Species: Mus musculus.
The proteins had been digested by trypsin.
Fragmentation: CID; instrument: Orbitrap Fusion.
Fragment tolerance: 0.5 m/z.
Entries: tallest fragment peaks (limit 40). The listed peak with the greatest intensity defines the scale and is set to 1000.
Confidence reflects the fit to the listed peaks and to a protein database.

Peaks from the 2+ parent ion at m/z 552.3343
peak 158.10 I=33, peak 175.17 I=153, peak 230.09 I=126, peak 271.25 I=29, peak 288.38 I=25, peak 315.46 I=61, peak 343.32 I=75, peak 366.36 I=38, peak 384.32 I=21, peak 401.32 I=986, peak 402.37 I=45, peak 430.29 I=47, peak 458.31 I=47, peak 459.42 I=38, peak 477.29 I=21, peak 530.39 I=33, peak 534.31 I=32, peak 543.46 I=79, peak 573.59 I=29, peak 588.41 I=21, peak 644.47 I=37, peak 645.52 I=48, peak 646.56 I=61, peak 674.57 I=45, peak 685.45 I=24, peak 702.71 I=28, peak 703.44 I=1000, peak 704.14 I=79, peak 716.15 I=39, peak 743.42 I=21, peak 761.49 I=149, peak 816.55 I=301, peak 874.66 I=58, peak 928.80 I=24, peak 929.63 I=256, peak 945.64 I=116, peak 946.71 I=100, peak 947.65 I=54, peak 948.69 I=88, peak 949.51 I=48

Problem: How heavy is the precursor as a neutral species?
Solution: The value is 1102.654 Da, the product of (m/z − 1.00728) and 2.

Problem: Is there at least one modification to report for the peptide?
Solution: Yes. To report: a TMT 6/10/11-plex tag on the N-terminus.

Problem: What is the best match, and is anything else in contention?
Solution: (+229.16)-LSTGDLLR
Chance of being right: 0.99

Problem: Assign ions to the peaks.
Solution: 158.10 -> y1-NH3; 175.17 -> y1; 271.25 -> y2-NH3; 288.38 -> y2; 315.46 -> a1; 343.32 -> b1; 384.32 -> y3-NH3; 401.32 -> y3; 430.29 -> b2; 543.46 -> precursor-H2O++; 588.41 -> b4; 674.57 -> y6; 685.45 -> b5-H2O; 703.44 -> b5; 743.42 -> y7-H2O; 761.49 -> y7; 816.55 -> b6; 929.63 -> b7